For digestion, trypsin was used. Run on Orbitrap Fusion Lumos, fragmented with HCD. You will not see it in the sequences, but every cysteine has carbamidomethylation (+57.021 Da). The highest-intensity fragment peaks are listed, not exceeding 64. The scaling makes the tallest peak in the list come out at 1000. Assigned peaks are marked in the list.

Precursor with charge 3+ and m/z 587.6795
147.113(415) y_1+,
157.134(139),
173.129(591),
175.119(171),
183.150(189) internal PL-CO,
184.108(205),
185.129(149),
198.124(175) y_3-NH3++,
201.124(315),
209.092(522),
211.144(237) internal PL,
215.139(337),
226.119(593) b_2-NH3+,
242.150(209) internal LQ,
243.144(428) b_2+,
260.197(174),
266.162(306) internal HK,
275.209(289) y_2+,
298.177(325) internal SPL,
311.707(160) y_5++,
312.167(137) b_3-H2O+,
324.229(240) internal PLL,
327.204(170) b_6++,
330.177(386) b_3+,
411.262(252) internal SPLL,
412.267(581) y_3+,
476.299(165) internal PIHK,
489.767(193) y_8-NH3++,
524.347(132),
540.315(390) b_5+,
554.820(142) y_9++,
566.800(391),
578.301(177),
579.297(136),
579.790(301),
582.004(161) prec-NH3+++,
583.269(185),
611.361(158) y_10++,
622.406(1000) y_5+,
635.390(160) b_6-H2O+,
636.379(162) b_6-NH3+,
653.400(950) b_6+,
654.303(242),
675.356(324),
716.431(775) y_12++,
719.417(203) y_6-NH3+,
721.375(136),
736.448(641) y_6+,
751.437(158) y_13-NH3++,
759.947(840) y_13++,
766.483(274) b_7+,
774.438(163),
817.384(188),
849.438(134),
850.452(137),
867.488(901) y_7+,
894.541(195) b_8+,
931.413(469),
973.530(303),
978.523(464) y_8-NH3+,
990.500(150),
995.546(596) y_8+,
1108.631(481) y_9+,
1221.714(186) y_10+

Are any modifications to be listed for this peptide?
Negative.

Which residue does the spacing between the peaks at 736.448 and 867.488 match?
Gap 131.040: methionine (M), residue mass 131.040.

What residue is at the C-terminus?
Lysine (K)

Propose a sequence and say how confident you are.
NKSPLLLQMNPIHKK [0.99]

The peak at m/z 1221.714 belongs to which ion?
You are looking at y_10+ at m/z 1221.714, which corresponds to the last 10 residues (LLQMNPIHKK), charge 1+.

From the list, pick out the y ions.
y1, y2, y3, y5, y6, y7, y8, y9, y10, y12 and y13.